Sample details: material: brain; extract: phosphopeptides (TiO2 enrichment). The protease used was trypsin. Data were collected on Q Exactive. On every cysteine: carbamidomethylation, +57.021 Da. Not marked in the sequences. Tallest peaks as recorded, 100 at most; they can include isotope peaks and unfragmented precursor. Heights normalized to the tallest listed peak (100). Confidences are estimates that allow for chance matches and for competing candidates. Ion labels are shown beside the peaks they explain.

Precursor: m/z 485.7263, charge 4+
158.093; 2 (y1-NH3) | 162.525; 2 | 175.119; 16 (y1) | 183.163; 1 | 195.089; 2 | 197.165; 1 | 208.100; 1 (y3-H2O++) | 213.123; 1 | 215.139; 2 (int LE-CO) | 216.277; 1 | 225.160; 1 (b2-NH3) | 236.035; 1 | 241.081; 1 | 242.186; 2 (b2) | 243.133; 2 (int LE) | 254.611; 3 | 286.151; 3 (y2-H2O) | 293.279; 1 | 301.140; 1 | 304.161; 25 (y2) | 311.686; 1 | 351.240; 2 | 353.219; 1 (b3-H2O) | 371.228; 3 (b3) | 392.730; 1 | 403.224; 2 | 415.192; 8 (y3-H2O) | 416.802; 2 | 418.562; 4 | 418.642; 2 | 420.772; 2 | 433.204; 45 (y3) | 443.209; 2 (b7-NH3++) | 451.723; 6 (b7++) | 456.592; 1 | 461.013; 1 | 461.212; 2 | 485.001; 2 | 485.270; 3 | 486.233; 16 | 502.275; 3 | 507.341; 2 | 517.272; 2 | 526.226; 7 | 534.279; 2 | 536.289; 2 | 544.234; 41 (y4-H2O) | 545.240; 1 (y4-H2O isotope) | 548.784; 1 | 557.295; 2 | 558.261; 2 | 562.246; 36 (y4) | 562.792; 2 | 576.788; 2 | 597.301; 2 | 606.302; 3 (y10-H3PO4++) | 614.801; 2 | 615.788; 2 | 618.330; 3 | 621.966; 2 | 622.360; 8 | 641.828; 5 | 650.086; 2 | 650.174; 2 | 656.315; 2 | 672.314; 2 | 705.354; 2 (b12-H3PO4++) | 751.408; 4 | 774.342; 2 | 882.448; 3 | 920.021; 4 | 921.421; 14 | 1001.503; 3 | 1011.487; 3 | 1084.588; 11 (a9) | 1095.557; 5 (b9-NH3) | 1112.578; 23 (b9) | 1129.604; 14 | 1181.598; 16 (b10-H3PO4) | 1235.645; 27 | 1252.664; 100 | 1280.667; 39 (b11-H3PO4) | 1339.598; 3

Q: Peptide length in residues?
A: 15 residues.

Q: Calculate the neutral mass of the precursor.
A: 1938.876 Da. Working: subtract the proton mass 1.00728 from the m/z, then multiply by 4.

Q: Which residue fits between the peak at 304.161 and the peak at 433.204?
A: Measured gap 129.043 versus residue mass 129.043: a match to glutamate (E).

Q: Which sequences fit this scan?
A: KLEMEDRPLS[Phospho]VEEER 0.99